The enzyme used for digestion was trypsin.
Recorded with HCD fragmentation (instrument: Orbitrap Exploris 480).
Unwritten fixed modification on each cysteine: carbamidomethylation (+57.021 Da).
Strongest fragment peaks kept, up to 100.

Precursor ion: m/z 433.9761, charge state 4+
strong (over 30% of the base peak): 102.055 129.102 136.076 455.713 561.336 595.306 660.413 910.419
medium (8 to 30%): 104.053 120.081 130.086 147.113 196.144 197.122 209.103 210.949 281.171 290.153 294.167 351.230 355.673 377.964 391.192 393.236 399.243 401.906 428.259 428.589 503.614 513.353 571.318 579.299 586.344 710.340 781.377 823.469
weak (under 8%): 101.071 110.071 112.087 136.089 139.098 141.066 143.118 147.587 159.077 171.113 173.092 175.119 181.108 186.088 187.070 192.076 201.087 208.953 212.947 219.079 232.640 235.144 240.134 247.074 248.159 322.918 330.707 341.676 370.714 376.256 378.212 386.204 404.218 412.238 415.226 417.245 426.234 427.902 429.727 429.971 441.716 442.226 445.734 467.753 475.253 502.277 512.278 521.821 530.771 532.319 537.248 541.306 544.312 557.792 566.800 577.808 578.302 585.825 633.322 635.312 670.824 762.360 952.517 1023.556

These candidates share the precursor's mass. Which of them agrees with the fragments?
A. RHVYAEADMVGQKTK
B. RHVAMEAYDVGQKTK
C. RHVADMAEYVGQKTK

C
Ion matches (b and y): 13 for A, 16 for B and 27 for C.

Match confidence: almost certain, 99%
Explained peaks:
mz,ion
101.07,imm Q
102.06,imm E
104.05,imm M
110.07,imm H
112.09,imm R-NH3
129.10,y(1)-H2O
130.09,y(1)-NH3
136.08,imm Y
143.12,internal VA-CO
147.11,y(1)
147.59,b(2)^2
159.08,internal AD-CO
171.11,internal VA
173.09,internal AE-CO
186.09,internal GQ
187.07,internal AD
197.12,b(3)^2
201.09,internal AE
219.08,internal DM-CO
232.64,b(4)^2
247.07,internal DM
248.16,y(2)
281.17,y(5)^2
290.15,b(5)^2
294.17,b(2)
330.71,y(6)^2
355.67,b(6)^2
376.26,y(3)
391.19,b(7)^2
393.24,b(3)
412.24,y(7)^2
455.71,b(8)^2
467.75,y(8)-H2O^2
512.28,y(9)^2
537.25,b(9)^2
544.31,y(5)-NH3
561.34,y(5)
578.30,precursor^3
579.30,b(5)
635.31,y(11)^2
670.82,y(12)^2
710.34,b(6)
781.38,b(7)
823.47,y(7)
910.42,b(8)
952.52,y(8)
1023.56,y(9)